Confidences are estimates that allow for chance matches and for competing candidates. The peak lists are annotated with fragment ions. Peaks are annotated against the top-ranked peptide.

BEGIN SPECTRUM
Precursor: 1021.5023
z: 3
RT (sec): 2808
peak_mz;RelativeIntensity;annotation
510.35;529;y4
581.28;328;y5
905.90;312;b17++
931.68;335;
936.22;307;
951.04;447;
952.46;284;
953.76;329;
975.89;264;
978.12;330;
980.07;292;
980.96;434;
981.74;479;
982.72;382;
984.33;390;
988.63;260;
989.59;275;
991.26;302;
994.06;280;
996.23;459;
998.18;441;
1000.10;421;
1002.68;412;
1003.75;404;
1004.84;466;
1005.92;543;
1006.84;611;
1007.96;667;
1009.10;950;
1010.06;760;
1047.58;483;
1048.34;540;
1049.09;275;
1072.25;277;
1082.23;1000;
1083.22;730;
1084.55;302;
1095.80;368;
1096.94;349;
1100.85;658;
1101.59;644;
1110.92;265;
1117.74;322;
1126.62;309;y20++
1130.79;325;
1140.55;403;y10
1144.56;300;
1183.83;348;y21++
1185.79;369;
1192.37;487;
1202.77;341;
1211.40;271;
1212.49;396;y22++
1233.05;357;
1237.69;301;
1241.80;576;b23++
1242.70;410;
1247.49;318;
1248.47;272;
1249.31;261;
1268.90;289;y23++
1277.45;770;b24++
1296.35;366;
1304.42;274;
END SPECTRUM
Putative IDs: {"GEIINIGNPENEASIEELGEM[Oxidation]LLASFEK": 0.85}
Chemical formula: C132H212N32O49S
Error: +1.6 ppm
Intensity explained: 16%
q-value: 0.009

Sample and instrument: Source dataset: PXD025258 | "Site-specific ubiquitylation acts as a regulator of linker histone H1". Sample conditions: method: intact protein mass, micrOTOF II ESI-TOF. enzyme=trypsin. Precursor fragmentation: CID. Fragment masses are of low resolution, good to about 0.5 m/z.